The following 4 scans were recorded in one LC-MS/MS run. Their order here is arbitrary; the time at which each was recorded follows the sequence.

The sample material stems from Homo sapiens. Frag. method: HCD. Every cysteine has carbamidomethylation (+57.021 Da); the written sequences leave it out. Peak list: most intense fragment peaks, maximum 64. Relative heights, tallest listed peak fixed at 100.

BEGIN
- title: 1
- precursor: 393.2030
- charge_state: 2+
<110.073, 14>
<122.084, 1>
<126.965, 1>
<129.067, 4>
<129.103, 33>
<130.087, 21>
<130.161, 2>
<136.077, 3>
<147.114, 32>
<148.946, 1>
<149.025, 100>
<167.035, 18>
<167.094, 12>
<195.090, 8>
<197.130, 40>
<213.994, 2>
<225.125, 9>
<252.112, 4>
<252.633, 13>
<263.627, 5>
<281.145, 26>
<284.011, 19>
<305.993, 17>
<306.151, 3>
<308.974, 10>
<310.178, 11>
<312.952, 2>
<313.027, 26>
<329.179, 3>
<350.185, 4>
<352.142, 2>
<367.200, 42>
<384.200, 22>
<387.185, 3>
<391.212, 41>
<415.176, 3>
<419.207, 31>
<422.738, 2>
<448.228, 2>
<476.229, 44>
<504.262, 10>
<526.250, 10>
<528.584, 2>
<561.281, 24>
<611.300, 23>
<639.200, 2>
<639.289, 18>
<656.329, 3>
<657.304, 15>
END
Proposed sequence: [Gln->pyro-Glu]-QIGHGYK (high, 98%)
Annotated peaks: {"476.229": "b5", "367.200": "y3", "391.212": "a4", "197.130": "a2", "129.103": "y1-H2O", "147.114": "y1", "419.207": "b4", "281.145": "y5++", "561.281": "y5", "611.300": "a6", "384.200": "precursor-H2O++", "130.087": "y1-NH3", "639.289": "b6", "110.073": "imm(H)", "252.633": "y4++", "167.094": "internal GH-CO", "310.178": "y2", "504.262": "y4", "225.125": "b2", "195.090": "internal GH", "252.112": "internal GHG", "136.077": "imm(Y)", "415.176": "internal GHGY"}
Recorded at 30.0 min

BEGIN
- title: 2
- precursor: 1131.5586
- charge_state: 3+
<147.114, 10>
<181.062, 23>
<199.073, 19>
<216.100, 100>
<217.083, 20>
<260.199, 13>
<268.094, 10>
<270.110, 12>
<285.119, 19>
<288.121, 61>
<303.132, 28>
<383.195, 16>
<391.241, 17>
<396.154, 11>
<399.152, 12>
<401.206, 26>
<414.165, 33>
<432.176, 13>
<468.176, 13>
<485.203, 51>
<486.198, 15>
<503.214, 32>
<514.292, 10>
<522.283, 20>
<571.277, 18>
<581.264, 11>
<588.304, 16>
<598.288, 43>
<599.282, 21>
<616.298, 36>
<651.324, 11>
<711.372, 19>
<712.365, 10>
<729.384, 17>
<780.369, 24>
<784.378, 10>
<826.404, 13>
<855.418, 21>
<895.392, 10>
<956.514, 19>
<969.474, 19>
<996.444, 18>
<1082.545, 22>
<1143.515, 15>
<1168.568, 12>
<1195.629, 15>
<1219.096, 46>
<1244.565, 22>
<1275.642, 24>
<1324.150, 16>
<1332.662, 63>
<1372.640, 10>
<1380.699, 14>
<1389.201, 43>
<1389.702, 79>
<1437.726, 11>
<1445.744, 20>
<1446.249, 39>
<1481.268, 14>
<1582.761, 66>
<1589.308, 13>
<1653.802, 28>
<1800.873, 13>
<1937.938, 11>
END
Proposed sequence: SQSEALLNITNNGIHFAPLQTFTDEEMMIK (high, 99%)
Annotated peaks: {"216.100": "b2", "1389.702": "y24++ 13C", "1582.761": "y13", "1332.662": "y23++", "288.121": "internal SEA", "485.203": "b5-H2O", "1219.096": "y21++", "598.288": "b6-H2O", "1389.201": "y24++", "1446.249": "y25++ 13C", "616.298": "b6", "414.165": "b4-H2O", "503.214": "b5", "1653.802": "y14", "303.132": "b3", "401.206": "internal SEAL", "780.369": "y6", "1275.642": "y22++", "1244.565": "y10", "522.283": "y4", "1445.744": "y25++", "217.083": "internal SE", "285.119": "b3-H2O", "199.073": "b2-NH3", "711.372": "b7-H2O", "969.474": "y16++", "956.514": "b9", "996.444": "y8", "729.384": "b7", "391.241": "y3", "588.304": "a6", "1324.150": "y23-NH3++", "1143.515": "y9", "1481.268": "y26++", "1589.308": "y28++", "826.404": "b8-NH3", "1800.873": "y15", "260.199": "y2", "432.176": "b4", "1168.568": "y20++", "270.110": "internal SEA-H2O", "651.324": "y5", "1937.938": "y16", "147.114": "y1", "895.392": "y7"}
Recorded at 59.7 min

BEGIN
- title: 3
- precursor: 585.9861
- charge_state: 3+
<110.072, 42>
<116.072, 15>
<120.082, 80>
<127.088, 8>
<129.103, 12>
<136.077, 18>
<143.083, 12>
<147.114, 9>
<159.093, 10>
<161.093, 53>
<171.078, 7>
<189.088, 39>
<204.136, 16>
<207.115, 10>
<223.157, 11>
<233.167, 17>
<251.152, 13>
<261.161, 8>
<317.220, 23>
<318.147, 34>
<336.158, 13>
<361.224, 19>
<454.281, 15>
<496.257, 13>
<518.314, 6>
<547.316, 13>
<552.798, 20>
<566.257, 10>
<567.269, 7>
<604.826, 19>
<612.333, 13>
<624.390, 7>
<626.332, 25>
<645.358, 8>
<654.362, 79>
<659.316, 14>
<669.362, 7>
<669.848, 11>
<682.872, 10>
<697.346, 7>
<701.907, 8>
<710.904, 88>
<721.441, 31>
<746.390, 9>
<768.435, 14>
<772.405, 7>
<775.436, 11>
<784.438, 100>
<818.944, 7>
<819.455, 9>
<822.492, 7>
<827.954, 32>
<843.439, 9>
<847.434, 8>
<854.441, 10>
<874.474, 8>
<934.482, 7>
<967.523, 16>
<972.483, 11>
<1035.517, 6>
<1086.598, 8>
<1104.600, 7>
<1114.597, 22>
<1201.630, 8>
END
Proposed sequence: TSFLVDRDTPGLHIGK (high, 99%)
Annotated peaks: {"784.438": "y14++", "710.904": "y13++", "120.082": "imm(F)", "654.362": "y12++", "161.093": "a2", "110.072": "imm(H)", "189.088": "b2", "318.147": "b3-H2O", "827.954": "y15++", "721.441": "y7", "317.220": "y3", "604.826": "y11++", "361.224": "y7++", "233.167": "internal FL-CO", "204.136": "y2", "454.281": "y4", "251.152": "internal LH", "547.316": "y10++", "336.158": "b3", "129.103": "y1-H2O", "223.157": "internal LH-CO", "775.436": "y14-H2O++", "147.114": "y1", "645.358": "y12-H2O++", "261.161": "internal FL", "818.944": "y15-H2O++", "624.390": "y6", "822.492": "y8", "171.078": "b2-H2O", "1035.517": "b9", "518.314": "internal PGLHI"}
Recorded at 46.2 min

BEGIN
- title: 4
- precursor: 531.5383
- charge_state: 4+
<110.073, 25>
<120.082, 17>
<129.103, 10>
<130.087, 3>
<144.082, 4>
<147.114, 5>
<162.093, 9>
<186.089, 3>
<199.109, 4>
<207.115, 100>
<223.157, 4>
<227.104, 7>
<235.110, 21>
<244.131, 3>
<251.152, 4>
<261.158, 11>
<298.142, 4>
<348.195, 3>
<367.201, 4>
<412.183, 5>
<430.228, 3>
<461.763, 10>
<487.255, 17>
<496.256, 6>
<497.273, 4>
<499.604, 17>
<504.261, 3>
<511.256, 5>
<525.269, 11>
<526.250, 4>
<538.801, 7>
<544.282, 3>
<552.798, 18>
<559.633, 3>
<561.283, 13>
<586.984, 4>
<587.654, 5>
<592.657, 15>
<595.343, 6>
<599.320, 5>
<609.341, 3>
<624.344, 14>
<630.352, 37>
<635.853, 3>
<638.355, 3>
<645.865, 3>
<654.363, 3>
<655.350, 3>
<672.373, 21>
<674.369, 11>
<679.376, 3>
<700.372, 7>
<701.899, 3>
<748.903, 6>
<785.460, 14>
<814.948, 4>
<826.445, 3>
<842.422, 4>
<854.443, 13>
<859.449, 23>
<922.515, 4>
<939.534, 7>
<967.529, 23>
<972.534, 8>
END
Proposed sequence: SFLVDRDTPGLHIGKPENK (high, 99%)
Annotated peaks: {"207.115": "a2", "630.352": "y17+++", "110.073": "imm(H)", "672.373": "y6", "235.110": "b2", "487.255": "y4", "120.082": "imm(F)", "592.657": "y16+++", "785.460": "y7", "261.158": "y2", "129.103": "y1-H2O", "461.763": "y8++", "227.104": "internal PE", "595.343": "y11++", "147.114": "y1", "251.152": "internal LH", "922.515": "y8", "199.109": "internal TP", "223.157": "internal LH-CO", "655.350": "y6-NH3", "244.131": "y4++", "645.865": "y12++", "559.633": "y15+++", "679.376": "y18+++", "130.087": "y1-NH3", "544.282": "b5-H2O", "348.195": "b3", "654.363": "y6-H2O"}
Recorded at 43.4 min